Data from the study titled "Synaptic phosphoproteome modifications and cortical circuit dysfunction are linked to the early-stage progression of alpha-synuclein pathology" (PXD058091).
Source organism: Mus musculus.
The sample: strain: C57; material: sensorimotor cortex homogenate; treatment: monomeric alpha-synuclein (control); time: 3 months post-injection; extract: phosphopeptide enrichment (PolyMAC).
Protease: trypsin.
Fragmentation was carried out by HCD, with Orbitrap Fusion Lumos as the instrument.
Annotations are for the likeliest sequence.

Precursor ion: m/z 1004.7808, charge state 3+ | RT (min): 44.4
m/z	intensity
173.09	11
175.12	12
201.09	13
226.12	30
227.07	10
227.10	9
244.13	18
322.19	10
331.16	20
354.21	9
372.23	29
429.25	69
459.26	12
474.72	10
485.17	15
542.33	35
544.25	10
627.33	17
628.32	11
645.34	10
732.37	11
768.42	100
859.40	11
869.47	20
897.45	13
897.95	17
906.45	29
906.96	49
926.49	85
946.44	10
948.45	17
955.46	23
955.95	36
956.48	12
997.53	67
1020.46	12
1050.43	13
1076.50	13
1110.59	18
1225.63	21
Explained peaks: y3 +PQK (372.23), y4 +G (429.25), y5 +L (542.33), y7 +PE (768.42), y8 +T (869.47), y9 +G (926.49), y10 +A (997.53), b3 +SKD (331.16), b4 +K (459.26), b5 +W (645.34), b6 +S (732.37), b8 +TD (948.45), b8(2+) (474.72), b9 +Q (1076.50), y3-H2O (354.21), b5-H2O (627.33), b5-NH3 (628.32), int(PQ) (226.12), int(PE) (227.10), int(KD) (244.13)
Peptide: SKDKWSTDQEDGS[Phospho]DQDLAGTPELGPQK [98%]
Mods: phosphorylation on S13
Precursor mass error: +5.7 ppm
Share of listed intensity explained: 63%
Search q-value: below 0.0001
From protein: Protein cordon-bleu (Cobl, Q5NBX1)
Order not fixed by the main ion series: S1-D3, T7-D8, E10-L17, P21-E22, P25-K27